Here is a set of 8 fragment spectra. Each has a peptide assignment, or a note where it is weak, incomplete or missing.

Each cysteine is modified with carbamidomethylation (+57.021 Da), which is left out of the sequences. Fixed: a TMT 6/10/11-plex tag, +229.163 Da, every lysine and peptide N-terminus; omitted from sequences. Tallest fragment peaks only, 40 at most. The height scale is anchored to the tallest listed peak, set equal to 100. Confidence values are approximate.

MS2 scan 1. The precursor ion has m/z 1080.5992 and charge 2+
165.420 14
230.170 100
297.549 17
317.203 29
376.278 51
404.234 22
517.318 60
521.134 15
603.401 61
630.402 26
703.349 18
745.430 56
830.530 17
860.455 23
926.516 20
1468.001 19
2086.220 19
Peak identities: [(376.278, "y1"), (603.401, "y3"), (830.530, "y5"), (317.203, "b1"), (404.234, "b2"), (517.318, "b3"), (630.402, "b4"), (745.430, "b5"), (860.455, "b6"), (230.170, "cleaved tag")]
Top candidate: SSLIDDNNEINLNIK, confident
Mass error: -0.1 ppm
Intensity explained: 79%
Bond coverage: 9 of 14
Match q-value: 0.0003
Order not fixed by the main ion series: N7-I10, N11-L12, N13-I14

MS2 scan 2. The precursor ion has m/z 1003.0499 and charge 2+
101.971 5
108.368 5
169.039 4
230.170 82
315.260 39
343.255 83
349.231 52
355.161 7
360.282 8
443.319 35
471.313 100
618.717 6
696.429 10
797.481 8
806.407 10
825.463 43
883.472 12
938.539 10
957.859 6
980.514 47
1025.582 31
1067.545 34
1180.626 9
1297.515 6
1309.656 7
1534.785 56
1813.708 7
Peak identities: [(883.472, "y8"), (980.514, "y9"), (1067.545, "y10"), (1180.626, "y11"), (1309.656, "y12"), (1534.785, "y14"), (343.255, "b1"), (471.313, "b2"), (696.429, "b4"), (825.463, "b5"), (938.539, "b6"), (1025.582, "b7"), (315.260, "a1"), (443.319, "a2"), (355.161, "PQE internal"), (230.170, "cleaved tag")]
Top candidate: LQPQEISPPPTANLDR, probable
Mass error: +0.5 ppm
Intensity explained: 84%
Bond coverage: 7 of 15
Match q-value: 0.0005
Order not fixed by the main ion series: P3-Q4, P9-R16

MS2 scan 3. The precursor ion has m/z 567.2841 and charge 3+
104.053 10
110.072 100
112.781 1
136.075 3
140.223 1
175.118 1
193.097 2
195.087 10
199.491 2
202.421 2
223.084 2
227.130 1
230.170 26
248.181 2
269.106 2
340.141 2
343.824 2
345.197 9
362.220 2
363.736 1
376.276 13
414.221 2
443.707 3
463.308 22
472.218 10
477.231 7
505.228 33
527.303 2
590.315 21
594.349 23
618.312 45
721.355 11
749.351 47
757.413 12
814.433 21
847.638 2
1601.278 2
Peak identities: [(376.276, "y1"), (463.308, "y2"), (594.349, "y3"), (757.413, "y4"), (814.433, "y5"), (345.197, "b1"), (505.228, "b2"), (618.312, "b3"), (749.351, "b4"), (443.707, "b5^2"), (472.218, "b6^2"), (477.231, "a2"), (590.315, "a3"), (721.355, "a4"), (195.087, "HG internal"), (269.106, "MH internal"), (104.053, "immonium M"), (110.072, "immonium H"), (136.075, "immonium Y"), (230.170, "cleaved tag")]
Top candidate: DCIMHGYMSK, confident
Mass error: +0.4 ppm
Intensity explained: 93%
Bond coverage: 9 of 9
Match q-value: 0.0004
Order not fixed by the main ion series: none

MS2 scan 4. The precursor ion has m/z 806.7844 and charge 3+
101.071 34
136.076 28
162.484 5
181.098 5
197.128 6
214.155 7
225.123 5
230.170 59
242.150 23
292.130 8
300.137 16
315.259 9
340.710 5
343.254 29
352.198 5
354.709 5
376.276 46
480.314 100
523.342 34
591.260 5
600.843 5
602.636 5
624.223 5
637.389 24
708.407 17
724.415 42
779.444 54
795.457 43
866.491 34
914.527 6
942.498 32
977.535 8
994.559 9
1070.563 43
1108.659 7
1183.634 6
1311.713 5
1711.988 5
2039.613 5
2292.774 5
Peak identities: [(376.276, "y1"), (523.342, "y2"), (637.389, "y3"), (724.415, "y4"), (795.457, "y5"), (866.491, "y6"), (994.559, "y7"), (343.254, "b1"), (480.314, "b2"), (708.407, "b4"), (354.709, "b4^2"), (779.444, "b5"), (942.498, "b6"), (1070.563, "b7"), (1183.634, "b8"), (1311.713, "b9"), (977.535, "y7-NH3"), (315.259, "a1"), (214.155, "QL-CO internal"), (242.150, "QL internal"), (292.130, "YQ internal"), (300.137, "PMA internal"), (591.260, "PMAYQ internal"), (101.071, "immonium Q"), (136.076, "immonium Y"), (230.170, "cleaved tag")]
Top candidate: IHPMAYQLQLQAASNFK, confident
Mass error: +0.8 ppm
Intensity explained: 91%
Bond coverage: 15 of 16
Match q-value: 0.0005
Order not fixed by the main ion series: P3-M4

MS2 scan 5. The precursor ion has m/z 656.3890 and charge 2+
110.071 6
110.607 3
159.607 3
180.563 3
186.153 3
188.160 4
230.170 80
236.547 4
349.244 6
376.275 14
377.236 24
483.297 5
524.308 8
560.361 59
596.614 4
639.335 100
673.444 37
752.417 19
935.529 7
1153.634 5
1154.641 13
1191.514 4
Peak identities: [(376.275, "y1"), (560.361, "y3"), (673.444, "y4"), (935.529, "y6"), (377.236, "b1"), (524.308, "b2"), (639.335, "b3"), (752.417, "b4"), (349.244, "a1"), (230.170, "cleaved tag")]
Top candidate: FFDLPSK, confident
Mass error: -0.4 ppm
Intensity explained: 86%
Bond coverage: 5 of 6
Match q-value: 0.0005
Order not fixed by the main ion series: P5-S6

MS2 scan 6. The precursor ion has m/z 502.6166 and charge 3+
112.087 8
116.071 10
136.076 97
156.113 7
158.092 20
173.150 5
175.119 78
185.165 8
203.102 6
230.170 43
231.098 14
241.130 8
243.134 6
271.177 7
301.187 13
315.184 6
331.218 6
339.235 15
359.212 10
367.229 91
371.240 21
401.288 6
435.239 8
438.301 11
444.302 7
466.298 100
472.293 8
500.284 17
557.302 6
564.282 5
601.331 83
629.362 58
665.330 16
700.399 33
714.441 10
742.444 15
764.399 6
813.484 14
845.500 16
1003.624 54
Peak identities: [(175.119, "y1"), (435.239, "y3"), (564.282, "y4"), (665.330, "y5"), (764.399, "y6"), (367.229, "b1"), (466.298, "b2"), (629.362, "b3"), (315.184, "b3^2"), (742.444, "b4"), (158.092, "y1-NH3"), (371.240, "y3-CH4SO"), (500.284, "y4-CH4SO"), (601.331, "y5-CH4SO"), (700.399, "y6-CH4SO"), (813.484, "y7-CH4SO"), (339.235, "a1"), (438.301, "a2"), (203.102, "TE-CO internal"), (231.098, "TE internal"), (243.134, "EL internal"), (112.087, "immonium R-NH3"), (136.076, "immonium Y"), (230.170, "cleaved tag")]
Top candidate: HVYLVTELM(ox)R, confident
Mass error: +0.3 ppm
Intensity explained: 81%
Bond coverage: 8 of 9
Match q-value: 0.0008
Order not fixed by the main ion series: L8-M9

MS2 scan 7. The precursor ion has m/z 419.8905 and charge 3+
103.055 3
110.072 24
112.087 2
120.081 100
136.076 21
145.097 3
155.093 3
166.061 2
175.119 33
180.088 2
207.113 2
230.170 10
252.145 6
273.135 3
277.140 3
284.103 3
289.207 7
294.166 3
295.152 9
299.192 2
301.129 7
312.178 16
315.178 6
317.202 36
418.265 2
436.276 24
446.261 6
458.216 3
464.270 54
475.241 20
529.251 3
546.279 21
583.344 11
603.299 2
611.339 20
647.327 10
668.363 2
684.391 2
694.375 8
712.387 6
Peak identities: [(175.119, "y1"), (312.178, "y2"), (475.241, "y3"), (546.279, "y4"), (647.327, "y5"), (317.202, "b1"), (464.270, "b2"), (611.339, "b3"), (712.387, "b4"), (294.166, "y2-H2O"), (295.152, "y2-NH3"), (458.216, "y3-NH3"), (529.251, "y4-NH3"), (446.261, "b2-H2O"), (694.375, "b4-H2O"), (289.207, "a1"), (436.276, "a2"), (583.344, "a3"), (684.391, "a4"), (273.135, "YH-CO internal"), (301.129, "YH internal"), (110.072, "immonium H"), (112.087, "immonium R-NH3"), (120.081, "immonium F"), (136.076, "immonium Y"), (230.170, "cleaved tag")]
Top candidate: SFFTAYHR, confident
Mass error: -0.7 ppm
Intensity explained: 92%
Bond coverage: 7 of 7
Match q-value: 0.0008
Order not fixed by the main ion series: none

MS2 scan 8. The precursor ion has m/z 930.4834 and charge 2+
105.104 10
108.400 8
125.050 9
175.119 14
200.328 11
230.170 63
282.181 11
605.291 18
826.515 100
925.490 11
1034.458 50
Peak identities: [(175.119, "y1"), (826.515, "y8"), (605.291, "b4"), (1034.458, "b7"), (282.181, "PLA internal"), (230.170, "cleaved tag")]
Top candidate: AGSCWQDPLAVALSR, possible

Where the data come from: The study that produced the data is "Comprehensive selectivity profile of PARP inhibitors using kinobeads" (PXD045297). organism=Homo sapiens. Lysate mix (HEK293, K-562, placenta, HepG2) incubated with kinobeads and inhibitor dose series (30 uM start, 5-fold dilution); TMT labelled, no offline fractionation, Orbitrap LC-MS/MS. The digesting enzyme was trypsin.